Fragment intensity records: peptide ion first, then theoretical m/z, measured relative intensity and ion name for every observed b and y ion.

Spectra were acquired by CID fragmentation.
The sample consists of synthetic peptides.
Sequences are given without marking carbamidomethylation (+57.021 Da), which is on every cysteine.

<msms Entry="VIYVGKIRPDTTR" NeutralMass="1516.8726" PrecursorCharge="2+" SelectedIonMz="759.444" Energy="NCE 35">
<Mz>276.167 373.201 376.223 377.214 475.292 492.241 493.791 513.827 522.301 532.313 571.340 589.294 653.367 660.408 672.388 709.909 745.395 773.492 858.479 929.593 986.574 1026.646 1043.596 1141.673 1142.664 1242.720 1305.727 1343.768</Mz>
<h>200 200 1000 5898 500 200 200 200 500 200 900 2200 1400 300 200 700 500 500 400 1801 200 1700 800 10000 5200 200 200 500</h>
<ann>"y2" "y6++" "b3" "y3" "b4" "y4" "y8++" "b9++" "y9++" "b5" "b10++" "y5" "y11++" "b6" "b12++" "y12++" "y6" "b7" "y7" "b8" "y8" "b9" "y9" "b10" "y10" "b11" "y11" "b12"</ann>
</msms>

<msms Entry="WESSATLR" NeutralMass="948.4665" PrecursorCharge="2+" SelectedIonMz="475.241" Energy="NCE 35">
<Mz>175.119 288.203 316.129 389.251 403.161 460.288 547.320 561.230 634.352 763.394</Mz>
<h>200 1200 4299 600 500 600 1000 100 10000 600</h>
<ann>"y1" "y2" "b2" "y3" "b3" "y4" "y5" "b5" "y6" "y7"</ann>
</msms>

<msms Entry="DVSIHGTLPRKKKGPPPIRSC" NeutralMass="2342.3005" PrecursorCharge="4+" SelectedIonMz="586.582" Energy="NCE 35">
<Mz>215.103 302.135 365.189 413.716 506.274 507.633 535.266 538.796 545.328 552.278 571.337 579.010 598.017 632.318 643.704 666.891 681.398 710.347 722.427 729.371 730.938 759.449 760.946 868.012 883.445 896.522</Mz>
<h>200 200 100 200 200 200 200 200 100 300 300 100 2500 500 7598 100 1600 10000 100 500 300 100 200 200 300 600</h>
<ann>"b2" "b3" "y6++" "y7++" "y9++" "y13+++" "y4" "b10++" "y14+++" "b5" "b16+++" "y15+++" "y16+++" "y5" "y17+++" "b12++" "y18+++" "b7" "b20+++" "y6" "b13++" "b14++" "y13++" "y15++" "y8" "y16++"</ann>
</msms>

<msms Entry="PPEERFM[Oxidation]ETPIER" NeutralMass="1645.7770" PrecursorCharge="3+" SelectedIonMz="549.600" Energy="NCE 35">
<Mz>175.119 257.653 514.298 516.726 567.250 597.800 615.346 662.322 672.319 726.843 736.840 744.389 775.369</Mz>
<h>200 100 800 200 200 100 400 1300 200 1600 800 500 10000</h>
<ann>"y1" "y4++" "y4" "b8++" "b9++" "y9++" "y5" "y10++" "b11++" "y11++" "b12++" "y6" "y12++"</ann>
</msms>